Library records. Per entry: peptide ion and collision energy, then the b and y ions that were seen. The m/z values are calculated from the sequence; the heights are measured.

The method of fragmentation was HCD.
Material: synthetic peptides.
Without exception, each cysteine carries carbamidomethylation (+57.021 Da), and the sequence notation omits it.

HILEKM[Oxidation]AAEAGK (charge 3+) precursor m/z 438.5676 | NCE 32
251.150 (rel. int. 100) b2
147.113 (rel. int. 85) y1
204.134 (rel. int. 84) y2
493.277 (rel. int. 68) b4
546.288 (rel. int. 64) y6
532.276 (rel. int. 61) y10^2
475.251 (rel. int. 46) y5
275.171 (rel. int. 41) y3
364.234 (rel. int. 25) b3
621.372 (rel. int. 24) b5
420.226 (rel. int. 21) b7^2
584.295 (rel. int. 21) b11^2
693.324 (rel. int. 20) y7
404.214 (rel. int. 18) y4
520.266 (rel. int. 17) b9^2

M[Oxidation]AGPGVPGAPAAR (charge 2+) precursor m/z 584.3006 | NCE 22
639.357 (rel. int. 100) y7
529.244 (rel. int. 57) b6
892.500 (rel. int. 16) y10
475.264 (rel. int. 14) y11^2
219.080 (rel. int. 14) b2
446.754 (rel. int. 6) y10^2
276.101 (rel. int. 6) b3
414.246 (rel. int. 5) y4
949.521 (rel. int. 5) y11
754.355 (rel. int. 3) b9
430.175 (rel. int. 2) b5
738.426 (rel. int. 2) y8
795.447 (rel. int. 1) y9
542.305 (rel. int. 1) y6
320.182 (rel. int. 1) y7^2
485.283 (rel. int. 1) y5
175.119 (rel. int. 1) y1
1020.559 (rel. int. 1) y12
626.297 (rel. int. 1) b7
993.482 (rel. int. 1) b12
510.783 (rel. int. 1) y12^2
683.318 (rel. int. 1) b8
246.156 (rel. int. 1) y2
373.154 (rel. int. 1) b4
922.445 (rel. int. 1) b11

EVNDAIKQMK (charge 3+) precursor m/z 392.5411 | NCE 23
474.253 (rel. int. 100) y8^2
417.231 (rel. int. 35) y7^2
147.113 (rel. int. 33) y1
359.718 (rel. int. 19) y6^2
523.787 (rel. int. 11) y9^2
534.307 (rel. int. 10) y4
406.212 (rel. int. 7) y3
647.391 (rel. int. 5) y5
718.428 (rel. int. 5) y6
324.199 (rel. int. 5) y5^2
267.657 (rel. int. 4) y4^2
278.153 (rel. int. 4) y2

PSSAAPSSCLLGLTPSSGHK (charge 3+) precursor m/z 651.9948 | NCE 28
883.463 (rel. int. 100) y9
612.310 (rel. int. 86) y6
713.358 (rel. int. 50) y7
770.893 (rel. int. 36) y15^2
414.198 (rel. int. 35) b5
958.430 (rel. int. 34) b10
996.547 (rel. int. 29) y10
845.346 (rel. int. 28) b9
826.442 (rel. int. 19) y8
1128.535 (rel. int. 19) b12
357.182 (rel. int. 15) y7^2
306.659 (rel. int. 15) y6^2
885.446 (rel. int. 14) y18^2
185.092 (rel. int. 12) b2
806.412 (rel. int. 12) y16^2
343.161 (rel. int. 11) b4
498.777 (rel. int. 11) y10^2
442.235 (rel. int. 10) y9^2
928.962 (rel. int. 10) y19^2
147.113 (rel. int. 9) y1
428.225 (rel. int. 6) y4
598.283 (rel. int. 5) b7
272.124 (rel. int. 5) b3
1071.514 (rel. int. 5) b11
1109.631 (rel. int. 4) y11
635.335 (rel. int. 4) y12^2
511.251 (rel. int. 4) b6
515.257 (rel. int. 3) y5
685.315 (rel. int. 3) b8
841.930 (rel. int. 3) y17^2
555.319 (rel. int. 2) y11^2
284.172 (rel. int. 2) y2
678.851 (rel. int. 2) y13^2

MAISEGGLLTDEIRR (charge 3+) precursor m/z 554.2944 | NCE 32
673.357 (rel. int. 100) y12^2
729.899 (rel. int. 58) y13^2
765.418 (rel. int. 39) y14^2
565.320 (rel. int. 26) y10^2
203.085 (rel. int. 24) b2
629.841 (rel. int. 17) y11^2
175.119 (rel. int. 7) y1
573.347 (rel. int. 5) y4
316.169 (rel. int. 4) b3
536.809 (rel. int. 3) y9^2
287.177 (rel. int. 3) y4^2
451.756 (rel. int. 2) y7^2
789.421 (rel. int. 2) y6
444.304 (rel. int. 1) y3
508.298 (rel. int. 1) y8^2
395.214 (rel. int. 1) y6^2
688.374 (rel. int. 1) y5
902.505 (rel. int. 1) y7
403.201 (rel. int. 1) b4
1129.632 (rel. int. 1) y10
973.502 (rel. int. 1) b10

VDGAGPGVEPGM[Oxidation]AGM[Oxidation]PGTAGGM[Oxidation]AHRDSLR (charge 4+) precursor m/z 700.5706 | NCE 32
721.352 (rel. int. 100) y14^2
673.305 (rel. int. 27) y20^3
481.237 (rel. int. 16) y14^3
782.368 (rel. int. 13) b9
653.325 (rel. int. 12) b8
823.380 (rel. int. 10) y16^2
672.826 (rel. int. 10) y13^2
644.315 (rel. int. 9) y12^2
272.124 (rel. int. 8) b3
558.272 (rel. int. 7) y10^2
375.235 (rel. int. 7) y3
175.119 (rel. int. 7) y1
593.791 (rel. int. 7) y11^2
554.257 (rel. int. 7) b7
858.899 (rel. int. 6) y17^2
936.442 (rel. int. 6) b11
794.870 (rel. int. 5) y15^2
400.183 (rel. int. 4) b5
215.103 (rel. int. 4) b2
343.161 (rel. int. 4) b4
1001.495 (rel. int. 3) y8
1009.454 (rel. int. 3) y20^2
1211.536 (rel. int. 3) b14
1083.478 (rel. int. 3) b12
530.249 (rel. int. 3) y15^3
800.700 (rel. int. 2) y24^3
843.386 (rel. int. 2) y26^3
490.262 (rel. int. 1) y4

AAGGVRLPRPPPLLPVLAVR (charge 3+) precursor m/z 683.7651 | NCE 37
175.119 (rel. int. 100) y1
654.430 (rel. int. 73) y6
439.770 (rel. int. 56) b9^2
1171.756 (rel. int. 52) y11
888.554 (rel. int. 51) b18^2
977.651 (rel. int. 38) y9
698.433 (rel. int. 35) b14^2
796.493 (rel. int. 32) b16^2
853.035 (rel. int. 27) b17^2
1074.703 (rel. int. 20) y10
625.378 (rel. int. 17) b7
712.959 (rel. int. 17) y13^2
537.855 (rel. int. 16) y10^2
769.501 (rel. int. 16) y14^2
143.081 (rel. int. 14) b2
641.891 (rel. int. 14) b13^2
586.382 (rel. int. 13) y11^2
938.088 (rel. int. 13) b19^2
512.294 (rel. int. 12) b6
880.598 (rel. int. 11) y8

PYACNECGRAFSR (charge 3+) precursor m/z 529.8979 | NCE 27
664.285 (rel. int. 100) y11^2
745.817 (rel. int. 62) y12^2
628.767 (rel. int. 22) y10^2
261.123 (rel. int. 14) b2
548.751 (rel. int. 5) y9^2
427.208 (rel. int. 5) y7^2
332.160 (rel. int. 4) b3
175.119 (rel. int. 2) y1
491.730 (rel. int. 1) y8^2
480.257 (rel. int. 1) y4
735.277 (rel. int. 1) b6

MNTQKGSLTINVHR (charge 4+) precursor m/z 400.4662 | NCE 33
525.289 (rel. int. 100) y4
175.119 (rel. int. 49) y1
312.178 (rel. int. 39) y2
638.373 (rel. int. 32) y5
411.246 (rel. int. 32) y3
739.421 (rel. int. 23) y6
246.091 (rel. int. 8) b2
370.214 (rel. int. 8) y6^2
562.830 (rel. int. 7) y10^2
319.690 (rel. int. 7) y5^2
263.148 (rel. int. 6) y4^2
996.559 (rel. int. 4) y9
206.127 (rel. int. 4) y3^2
156.593 (rel. int. 3) y2^2
852.505 (rel. int. 2) y7
498.783 (rel. int. 2) y9^2
347.138 (rel. int. 2) b3
418.242 (rel. int. 2) y11^3
470.272 (rel. int. 2) y8^2
426.756 (rel. int. 1) y7^2
747.345 (rel. int. 1) b7
939.537 (rel. int. 1) y8
860.429 (rel. int. 1) b8
644.340 (rel. int. 1) b12^2